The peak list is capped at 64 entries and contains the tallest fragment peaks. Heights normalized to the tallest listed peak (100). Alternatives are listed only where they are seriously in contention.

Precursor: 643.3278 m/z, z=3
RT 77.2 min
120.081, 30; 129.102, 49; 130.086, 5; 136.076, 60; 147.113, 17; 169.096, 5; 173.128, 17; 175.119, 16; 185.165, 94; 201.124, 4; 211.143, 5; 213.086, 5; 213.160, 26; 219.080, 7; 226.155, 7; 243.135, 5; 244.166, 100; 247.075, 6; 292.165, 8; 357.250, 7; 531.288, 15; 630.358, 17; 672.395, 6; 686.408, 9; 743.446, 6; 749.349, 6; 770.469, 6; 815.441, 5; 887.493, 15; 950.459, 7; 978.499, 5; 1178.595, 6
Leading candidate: LVDMYKEAYESIEIPK, 0.99
Monoisotopic mass: 1926.9649 Da
Mass error: -1.7 ppm
Backbone bonds with an ion: 7 of 15
Protein: ATP synthase subunit d, mitochondrial (LOC101248453, A0A3Q7J0T5)
Residues: 75-90
Precursor neutral mass: 1926.962 Da
Order not shown by the fragments: L1-V2, D3-K6, E7-A8, Y9-E10, S11-E13
Fragment assignments:
129.102	y1-H2O
130.086	y1-NH3
136.076	imm. Y
147.113	y1
173.128	int(SI-CO)
185.165	a2
201.124	int(SI)
211.143	int(IP)
213.160	b2
219.080	int(DM-CO)
226.155	y2-H2O
243.135	int(IE)
244.166	y2
247.075	int(DM)
292.165	int(YK)
357.250	y3
686.408	y6
950.459	b8
1178.595	y10

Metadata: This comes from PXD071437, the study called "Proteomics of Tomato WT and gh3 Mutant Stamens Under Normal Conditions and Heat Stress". The sample was sourced from Solanum lycopersicum. Experimental condition: strain: Micro-Tom; material: stamens from 10 mm floral buds. Protease for the digest: trypsin. Measured on Q Exactive.